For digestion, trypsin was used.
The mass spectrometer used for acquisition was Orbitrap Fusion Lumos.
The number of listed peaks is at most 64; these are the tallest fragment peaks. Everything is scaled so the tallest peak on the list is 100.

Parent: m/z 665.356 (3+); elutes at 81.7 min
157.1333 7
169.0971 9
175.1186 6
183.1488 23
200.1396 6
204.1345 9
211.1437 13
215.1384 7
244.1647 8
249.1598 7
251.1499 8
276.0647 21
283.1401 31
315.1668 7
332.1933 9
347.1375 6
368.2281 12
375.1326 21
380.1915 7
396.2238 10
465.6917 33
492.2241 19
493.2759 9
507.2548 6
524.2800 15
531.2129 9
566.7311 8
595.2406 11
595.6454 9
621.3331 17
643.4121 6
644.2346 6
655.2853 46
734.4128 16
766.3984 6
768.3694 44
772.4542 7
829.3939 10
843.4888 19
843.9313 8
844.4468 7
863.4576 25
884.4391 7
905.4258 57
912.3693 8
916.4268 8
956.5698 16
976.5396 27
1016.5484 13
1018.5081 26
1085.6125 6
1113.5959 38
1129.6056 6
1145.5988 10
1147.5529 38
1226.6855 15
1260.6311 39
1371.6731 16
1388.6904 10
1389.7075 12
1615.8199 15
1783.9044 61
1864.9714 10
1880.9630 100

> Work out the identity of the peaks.
169.0971  internal PA
183.1488  a2
204.1345  y2
211.1437  b2
251.1499  internal LH
283.1401  internal PAN
315.1668  y3-NH3
332.1933  y3
380.1915  internal ELH
396.2238  internal PANL
492.2241  y4
493.2759  b5
524.2800  internal PANLQ
621.3331  internal PPANLQ
655.2853  y5
734.4128  b7
768.3694  y6
843.9313  y14++
905.4258  y7
976.5396  b9
1018.5081  y8
1147.5529  y9
1226.6855  b11
1260.6311  y10
1371.6731  y11-NH3
1388.6904  y11
1615.8199  y13
1783.9044  y15
1880.9630  y16

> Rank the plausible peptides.
IPPANLQIELHLYC[+57.0215]QGK, 99%

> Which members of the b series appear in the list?
b2, b5, b7, b9 and b11.

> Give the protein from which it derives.
NADP-dependent oxidoreductase domain-containing protein (g.3812, A0A1B6FG55, Cuerna arida), residues 12 to 28.

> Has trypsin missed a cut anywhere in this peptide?
Count: 0.

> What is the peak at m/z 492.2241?
At m/z 492.2241 the ion is y4, which denotes the last 4 residues (CQGK), charge 1+.